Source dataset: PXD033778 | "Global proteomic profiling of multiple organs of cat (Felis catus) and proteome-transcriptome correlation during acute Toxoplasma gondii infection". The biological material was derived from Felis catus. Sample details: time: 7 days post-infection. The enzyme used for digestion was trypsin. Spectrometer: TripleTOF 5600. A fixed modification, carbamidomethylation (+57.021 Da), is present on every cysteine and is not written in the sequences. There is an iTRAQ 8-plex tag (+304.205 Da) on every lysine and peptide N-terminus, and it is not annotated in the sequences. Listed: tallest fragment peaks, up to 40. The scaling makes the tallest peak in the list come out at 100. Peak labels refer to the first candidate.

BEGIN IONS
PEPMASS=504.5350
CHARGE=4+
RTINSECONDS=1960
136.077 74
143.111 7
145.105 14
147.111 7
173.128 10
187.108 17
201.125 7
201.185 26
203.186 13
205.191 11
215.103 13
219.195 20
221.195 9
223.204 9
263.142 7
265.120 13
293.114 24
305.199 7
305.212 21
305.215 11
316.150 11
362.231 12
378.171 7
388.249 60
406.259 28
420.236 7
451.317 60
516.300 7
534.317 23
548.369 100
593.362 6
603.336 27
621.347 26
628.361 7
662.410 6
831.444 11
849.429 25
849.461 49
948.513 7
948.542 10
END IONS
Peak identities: 548.369 = y2, 136.077 = imm Y, 451.317 = y1, 388.249 = y4(2+), 849.461 = b5, 406.259 = b1, 603.336 = b3-H2O, 621.347 = b3, 293.114 = internal-YE, 534.317 = b2, 305.212 = cleaved tag, 187.108 = internal-DV-CO, 265.120 = internal-YE-CO, 215.103 = internal-DV, 316.150 = internal-SLD, 831.444 = b5-H2O, 516.300 = b2-H2O, 662.410 = y3
Proposed peptide: TQSLDVYELNPK
Reliability: 99%
Elemental formula: C76[13C]14H147N21[15N]2O28
Error: -4.3 ppm
Backbone bonds with an ion: 8 of 11
Protein match: Acid ceramidase (ASAH1, A0ABI7WUS1)
Measured neutral mass: 2014.111 Da
Order not shown by the fragments: L4-D5, V6-E8